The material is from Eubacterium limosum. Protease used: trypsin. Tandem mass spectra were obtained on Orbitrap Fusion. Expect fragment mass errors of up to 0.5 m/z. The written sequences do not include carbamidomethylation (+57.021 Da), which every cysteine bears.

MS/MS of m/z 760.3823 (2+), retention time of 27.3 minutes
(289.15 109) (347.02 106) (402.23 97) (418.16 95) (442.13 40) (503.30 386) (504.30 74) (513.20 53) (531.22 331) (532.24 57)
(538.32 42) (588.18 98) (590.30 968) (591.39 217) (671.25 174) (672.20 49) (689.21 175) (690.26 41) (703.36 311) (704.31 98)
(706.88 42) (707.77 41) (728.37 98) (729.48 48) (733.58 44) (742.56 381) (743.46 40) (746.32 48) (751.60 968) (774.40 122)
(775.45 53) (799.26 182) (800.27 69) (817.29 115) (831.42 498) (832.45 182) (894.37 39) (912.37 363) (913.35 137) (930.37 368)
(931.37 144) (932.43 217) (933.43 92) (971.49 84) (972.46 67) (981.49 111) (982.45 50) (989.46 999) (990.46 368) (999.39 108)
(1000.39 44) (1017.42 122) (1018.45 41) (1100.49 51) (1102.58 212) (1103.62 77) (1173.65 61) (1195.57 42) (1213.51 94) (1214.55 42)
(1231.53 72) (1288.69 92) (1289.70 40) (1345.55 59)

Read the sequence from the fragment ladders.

The precursor has m/z 760.3823 and charge 2+, which gives a neutral mass of 1518.750 Da.

Reading from the C-terminal end, the y series starts at water plus a proton (19.018):
y2 289.15: +270.13 = possibly N + R
y3 402.23: +113.08 = L/I
y4 503.30: +101.07 = T
y5 590.30: +87.00 = S
y6 703.36: +113.06 = L/I
y7 774.40: +71.04 = A
y8 831.42: +57.02 = G
y9 932.43: +101.01 = T
y10 989.46: +57.03 = G
y11 1102.58: +113.12 = L/I
y12 1173.65: +71.07 = A
y13 1288.69: +115.04 = D
From the end of the y ladder to the whole peptide (MH+): 231.07 = possibly A + C(+57.02)

Starting from a proton (1.007), the b series reads from the N-terminus:
b(n) 347.02: +346.01 = possibly C(+57.02) + W
b(n) 418.16: +71.14 = A
b(n) 531.22: +113.06 = L/I
b(n) 588.18: +56.96 = G
b(n) 689.21: +101.03 = T
b(n) 746.32: +57.11 = G
b(n) 817.29: +70.97 = A
b(n) 930.37: +113.08 = L/I
b(n) 1017.42: +87.05 = S
b(n) 1231.53: +214.11 = possibly D + V, or L/I + T
b(n) 1345.55: +114.02 = N
MH+ minus water minus the last b ion: 156.20 = R

Combined: [231.07 Da]DALGTGALSTLNR. These steps give only the mass of each gap. L stands for leucine or isoleucine, which have the same mass.

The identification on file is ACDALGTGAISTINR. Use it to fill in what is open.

AC(cam) weighs 231.068, for the gap of 231.07.
Its calculated mass is 1518.746 Da, and the precursor gives 1518.750.

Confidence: very high
Assigned peaks: {"289.15": "y2", "347.02": "b3", "402.23": "y3", "418.16": "b4", "503.30": "y4", "504.30": "y4 13C", "513.20": "b5-H2O", "531.22": "b5", "532.24": "b5 13C", "588.18": "b6", "590.30": "y5", "591.39": "y5 13C", "671.25": "b7-H2O", "672.20": "b7-H2O 13C", "689.21": "b7", "690.26": "b7 13C", "703.36": "y6", "704.31": "y6 13C", "746.32": "b8", "751.60": "precursor-H2O++", "774.40": "y7", "775.45": "y7 13C", "799.26": "b9-H2O", "800.27": "b9-H2O 13C", "817.29": "b9", "831.42": "y8", "832.45": "y8 13C", "912.37": "b10-H2O", "913.35": "b10-H2O 13C", "930.37": "b10", "931.37": "b10 13C", "932.43": "y9", "933.43": "y9 13C", "971.49": "y10-H2O", "989.46": "y10", "990.46": "y10 13C", "999.39": "b11-H2O", "1000.39": "b11-H2O 13C", "1017.42": "b11", "1018.45": "b11 13C", "1100.49": "b12-H2O", "1102.58": "y11", "1103.62": "y11 13C", "1173.65": "y12", "1213.51": "b13-H2O", "1231.53": "b13", "1288.69": "y13", "1289.70": "y13 13C", "1345.55": "b14"}